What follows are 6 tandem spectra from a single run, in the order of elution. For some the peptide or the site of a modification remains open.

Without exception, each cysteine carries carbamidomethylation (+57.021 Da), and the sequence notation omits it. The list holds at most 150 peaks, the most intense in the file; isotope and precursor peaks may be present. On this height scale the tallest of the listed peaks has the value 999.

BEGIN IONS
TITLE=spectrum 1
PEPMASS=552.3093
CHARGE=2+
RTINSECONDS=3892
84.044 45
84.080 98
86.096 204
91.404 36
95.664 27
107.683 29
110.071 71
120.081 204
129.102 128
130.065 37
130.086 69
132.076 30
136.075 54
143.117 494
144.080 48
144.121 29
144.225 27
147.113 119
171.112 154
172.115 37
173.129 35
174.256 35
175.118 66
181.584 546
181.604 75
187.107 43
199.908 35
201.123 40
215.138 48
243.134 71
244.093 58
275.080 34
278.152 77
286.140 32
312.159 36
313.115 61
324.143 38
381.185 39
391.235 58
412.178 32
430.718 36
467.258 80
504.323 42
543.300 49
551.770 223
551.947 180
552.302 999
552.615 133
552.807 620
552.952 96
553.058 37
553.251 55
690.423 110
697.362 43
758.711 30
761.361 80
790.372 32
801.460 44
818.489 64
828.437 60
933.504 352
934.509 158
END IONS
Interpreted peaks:
y1 +K	147.113
y2 +M	278.152
y3 +L	391.235
y4 +L	504.323
y6 +SV	690.423
y7 +Q	818.489
y8 +D	933.504
y8^2+	467.258
b2 +AV	171.112
b3 +D	286.140
y1-H2O	129.102
y1-NH3	130.086
y7-NH3	801.460
a2	143.117
parent-H2O^2+	543.300
internal SV	187.107
internal DQ	244.093
Imm-Q-NH3	84.044
Imm-K-NH3	84.080
Imm-L/I	86.096
a2 13C	144.121
b2 13C	172.115
y8 13C	934.509
Ranked matches: {"AVDQSVLLMK": 0.99}
Chemical formula: C48H86N12O15S
Bonds covered: 7 of 9

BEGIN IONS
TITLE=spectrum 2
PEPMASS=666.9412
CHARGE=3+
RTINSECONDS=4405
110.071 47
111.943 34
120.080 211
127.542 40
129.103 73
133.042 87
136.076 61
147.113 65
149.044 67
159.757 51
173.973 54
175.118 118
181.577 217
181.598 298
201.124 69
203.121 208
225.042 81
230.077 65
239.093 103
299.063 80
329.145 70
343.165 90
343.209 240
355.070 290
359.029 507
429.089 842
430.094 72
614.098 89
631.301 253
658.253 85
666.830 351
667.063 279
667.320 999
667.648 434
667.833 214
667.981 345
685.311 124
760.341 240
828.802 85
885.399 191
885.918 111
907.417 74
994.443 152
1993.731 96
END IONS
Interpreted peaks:
y1 +R	175.118
y3 +PA	343.209
y5 +CQ	631.301
y6 +E	760.341
y7 +F	907.417
y8 +S	994.443
b2 +NN(+0.98)	230.077
b3 +V	329.145
b6 +EQV	685.311
Imm-F	120.080
Imm-C(cam)	133.042
Ranked matches: {"NN(+0.98)VEQVCCSFECQPAR": 0.60, "N(+0.98)NVEQVCCSFECQPAR": 0.40}
These differ only in where the modification sits.

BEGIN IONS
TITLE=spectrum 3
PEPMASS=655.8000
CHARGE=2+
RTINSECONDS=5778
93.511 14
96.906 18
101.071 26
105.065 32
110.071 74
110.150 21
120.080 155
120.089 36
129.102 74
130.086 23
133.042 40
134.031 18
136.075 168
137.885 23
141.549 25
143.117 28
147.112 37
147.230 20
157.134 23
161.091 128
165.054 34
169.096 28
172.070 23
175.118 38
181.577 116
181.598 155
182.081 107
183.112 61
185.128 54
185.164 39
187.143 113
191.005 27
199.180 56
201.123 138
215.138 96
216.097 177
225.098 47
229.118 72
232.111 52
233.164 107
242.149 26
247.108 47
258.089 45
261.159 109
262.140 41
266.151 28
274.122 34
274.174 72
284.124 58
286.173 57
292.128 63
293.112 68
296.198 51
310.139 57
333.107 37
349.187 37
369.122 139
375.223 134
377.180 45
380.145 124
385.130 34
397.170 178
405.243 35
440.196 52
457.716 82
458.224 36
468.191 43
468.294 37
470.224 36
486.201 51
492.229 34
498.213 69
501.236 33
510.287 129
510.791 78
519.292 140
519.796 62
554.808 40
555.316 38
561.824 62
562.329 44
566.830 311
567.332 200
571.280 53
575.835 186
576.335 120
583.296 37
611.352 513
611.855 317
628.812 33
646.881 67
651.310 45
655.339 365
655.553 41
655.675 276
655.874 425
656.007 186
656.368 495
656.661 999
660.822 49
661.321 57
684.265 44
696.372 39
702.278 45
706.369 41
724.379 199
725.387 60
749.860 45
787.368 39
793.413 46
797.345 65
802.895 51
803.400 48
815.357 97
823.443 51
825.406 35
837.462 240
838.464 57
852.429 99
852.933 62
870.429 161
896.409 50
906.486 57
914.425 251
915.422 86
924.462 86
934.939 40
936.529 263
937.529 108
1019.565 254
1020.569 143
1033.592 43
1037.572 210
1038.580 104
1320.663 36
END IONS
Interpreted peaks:
y2 +QY	310.139
y3 +S	397.170
y8	924.462
b4	486.201
b6 +ES	702.278
b7 +L	815.357
b8 +V	914.425
y2-H2O	292.128
y2-NH3	293.112
y3-NH3	380.145
b3-H2O	369.122
b4-H2O	468.191
b6-H2O	684.265
b7-H2O	797.345
b8-H2O	896.409
a7	787.368
Imm-Q	101.071
Imm-C(cam)	133.042
Imm-Y	136.075
b8 13C	915.422
Ranked matches: {"EPCVESLVSQY": 0.99}
Chemical formula: C56H87N13O21S
Bonds covered: 6 of 10
Termini: one end was not made by the enzyme

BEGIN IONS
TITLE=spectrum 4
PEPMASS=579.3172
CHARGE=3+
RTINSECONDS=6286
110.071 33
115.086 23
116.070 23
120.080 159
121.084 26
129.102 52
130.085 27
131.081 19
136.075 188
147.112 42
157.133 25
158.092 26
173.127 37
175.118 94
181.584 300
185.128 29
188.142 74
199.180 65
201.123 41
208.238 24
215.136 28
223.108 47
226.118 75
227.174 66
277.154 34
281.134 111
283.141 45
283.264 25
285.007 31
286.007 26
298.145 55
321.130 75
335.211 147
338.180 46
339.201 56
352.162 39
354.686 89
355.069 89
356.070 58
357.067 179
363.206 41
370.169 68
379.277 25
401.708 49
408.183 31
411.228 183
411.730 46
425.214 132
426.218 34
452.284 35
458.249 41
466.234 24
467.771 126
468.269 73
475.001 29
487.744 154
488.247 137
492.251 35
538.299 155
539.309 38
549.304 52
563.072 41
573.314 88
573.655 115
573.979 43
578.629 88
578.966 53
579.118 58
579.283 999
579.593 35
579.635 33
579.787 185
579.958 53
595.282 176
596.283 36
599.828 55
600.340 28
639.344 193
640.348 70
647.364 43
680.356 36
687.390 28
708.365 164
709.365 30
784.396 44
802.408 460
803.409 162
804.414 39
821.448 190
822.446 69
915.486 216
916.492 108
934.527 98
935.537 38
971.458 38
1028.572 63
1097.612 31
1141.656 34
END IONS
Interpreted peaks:
y1 +R	175.118
y2 +Y	338.180
y3 +S	425.214
y4 +L	538.299
y5 +T	639.344
y6 +Y	802.408
y6^2+	401.708
y7 +I	915.486
y7^2+	458.249
y8 +L	1028.572
y9 +L	1141.656
b3 +PGQ	283.141
b4 +S	370.169
b6 +PQ	595.282
b7 +L	708.365
b8 +L	821.448
b9 +I	934.527
b10 +Y	1097.612
y1-NH3	158.092
y3-NH3	408.183
y6-H2O	784.396
b4-H2O	352.162
parent-H2O^3+	573.314
internal LS-CO	173.127
internal LL-CO	199.180
internal LS	201.123
internal TL	215.136
internal PQ	226.118
internal LL	227.174
internal IY	277.154
internal PQL	339.201
internal PQLL	452.284
Imm-Y	136.075
y3 13C	426.218
b6 13C	596.283
y5 13C	640.348
b7 13C	709.365
y6 13C	803.409
y6 13C2	804.414
b8 13C	822.446
y7 13C	916.492
b9 13C	935.537
Ranked matches: {"PGQSPQLLIYTLSYR": 0.90}
Chemical formula: C80H126N20O23
Bonds covered: 11 of 14

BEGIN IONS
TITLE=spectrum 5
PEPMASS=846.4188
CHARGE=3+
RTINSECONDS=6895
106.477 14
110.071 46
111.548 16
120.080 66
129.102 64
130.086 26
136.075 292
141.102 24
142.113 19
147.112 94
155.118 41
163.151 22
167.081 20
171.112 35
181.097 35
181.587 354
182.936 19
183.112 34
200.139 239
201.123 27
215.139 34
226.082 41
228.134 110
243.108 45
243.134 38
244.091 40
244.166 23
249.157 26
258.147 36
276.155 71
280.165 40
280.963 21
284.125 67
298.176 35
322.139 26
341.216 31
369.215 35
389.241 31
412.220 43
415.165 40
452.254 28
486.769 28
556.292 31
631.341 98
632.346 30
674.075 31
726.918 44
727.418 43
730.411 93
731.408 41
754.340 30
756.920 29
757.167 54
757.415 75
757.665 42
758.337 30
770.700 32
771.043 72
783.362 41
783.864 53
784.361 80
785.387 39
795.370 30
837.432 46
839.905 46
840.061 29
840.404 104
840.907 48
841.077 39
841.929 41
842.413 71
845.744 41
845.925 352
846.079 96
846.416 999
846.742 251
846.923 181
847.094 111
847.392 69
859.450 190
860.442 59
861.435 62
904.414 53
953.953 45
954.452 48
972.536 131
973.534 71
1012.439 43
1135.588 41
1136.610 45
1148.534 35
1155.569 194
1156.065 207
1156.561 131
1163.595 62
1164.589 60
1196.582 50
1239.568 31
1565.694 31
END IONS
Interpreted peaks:
y1 +K	147.112
y2 +E	276.155
y3 +L	389.241
y5 +NQ	631.341
y6 +V	730.411
y7 +E	859.450
y8 +L	972.536
y8^2+	486.769
y9 +Y	1135.588
y19^2+	1155.569
b2 +NI	228.134
b11	1239.568
b13 +YY	1565.694
y1-H2O	129.102
y1-NH3	130.086
y2-H2O	258.147
y7-NH3	842.413
a2	200.139
parent-H2O^3+	840.404
parent^3+	846.416
internal TV-H2O	183.112
internal TV	201.123
internal LE-CO	215.139
internal NE-H2O	226.082
internal NQ	243.108
internal LE	243.134
internal NE	244.091
internal PTV-H2O	280.165
internal PTV	298.176
internal PTVN	412.220
Imm-Y	136.075
y5 13C	632.346
y6 13C	731.408
y8 13C	973.534
y19^2+ 13C	1156.065
y19^2+ 13C2	1156.561
Ranked matches: {"NIPTVNEN(+0.98)LENYYLEVNQLEK": 0.30, "NIPTVN(+0.98)ENLENYYLEVNQLEK": 0.30, "NIPTVNENLEN(+0.98)YYLEVNQLEK": 0.30}
These differ only in where the modification sits.

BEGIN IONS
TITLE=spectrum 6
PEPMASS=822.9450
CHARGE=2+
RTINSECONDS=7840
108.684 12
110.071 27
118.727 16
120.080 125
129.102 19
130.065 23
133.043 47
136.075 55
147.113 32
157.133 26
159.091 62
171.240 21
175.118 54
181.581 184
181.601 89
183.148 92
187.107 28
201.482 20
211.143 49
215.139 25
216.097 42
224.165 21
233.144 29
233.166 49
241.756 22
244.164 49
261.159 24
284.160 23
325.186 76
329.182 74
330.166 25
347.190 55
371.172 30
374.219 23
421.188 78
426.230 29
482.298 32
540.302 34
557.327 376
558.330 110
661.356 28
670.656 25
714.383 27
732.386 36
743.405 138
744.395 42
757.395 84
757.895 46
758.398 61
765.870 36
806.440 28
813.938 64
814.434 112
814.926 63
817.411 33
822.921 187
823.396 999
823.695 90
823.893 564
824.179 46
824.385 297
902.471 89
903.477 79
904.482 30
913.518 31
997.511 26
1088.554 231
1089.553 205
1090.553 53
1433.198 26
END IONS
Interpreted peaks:
y3 +NTL	347.190
y5 +PI	557.327
y6 +W	743.405
y8 +GL	913.518
b2 +FI	261.159
b3 +C	421.188
b8	902.471
b9 +W	1088.554
y2-H2O	215.139
y3-H2O	329.182
y3-NH3	330.166
y5-NH3	540.302
a2	233.166
parent-H2O^2+	813.938
parent-NH3^2+	814.434
internal PL-CO	183.148
internal PL	211.143
internal NT	216.097
internal PIN	325.186
internal ICP	371.172
internal PINT	426.230
internal PLTGL	482.298
Imm-F	120.080
Imm-C(cam)	133.043
Imm-W	159.091
y5 13C	558.330
b8 13C	903.477
b8 13C2	904.482
b9 13C	1089.553
b9 13C2	1090.553
Ranked matches: {"FICPLTGLWPINTL": 0.90}
Chemical formula: C79H121N17O19S
Bonds covered: 6 of 13
Termini: one end was not made by the enzyme

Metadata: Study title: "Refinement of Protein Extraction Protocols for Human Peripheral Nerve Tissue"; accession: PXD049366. Species of origin: Homo sapiens. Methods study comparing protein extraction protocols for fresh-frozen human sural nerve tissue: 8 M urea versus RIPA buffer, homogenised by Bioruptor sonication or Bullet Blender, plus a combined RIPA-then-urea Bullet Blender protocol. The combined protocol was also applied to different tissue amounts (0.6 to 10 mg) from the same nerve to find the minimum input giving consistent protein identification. Tissue lysed in 8 M urea and/or RIPA buffer (Bioruptor or Bullet Blender), reduced with DTT, alkylated with IAA, ethanol precipitated, Lys-C/trypsin digested; nanoLC C18 on Orbitrap Eclipse, positive DDA, HCD. Sample conditions: material: sural nerve tissue, fresh frozen; extract: RIPA buffer, Bullet Blender. Digested with trypsin. Instrument: Orbitrap Eclipse, HCD.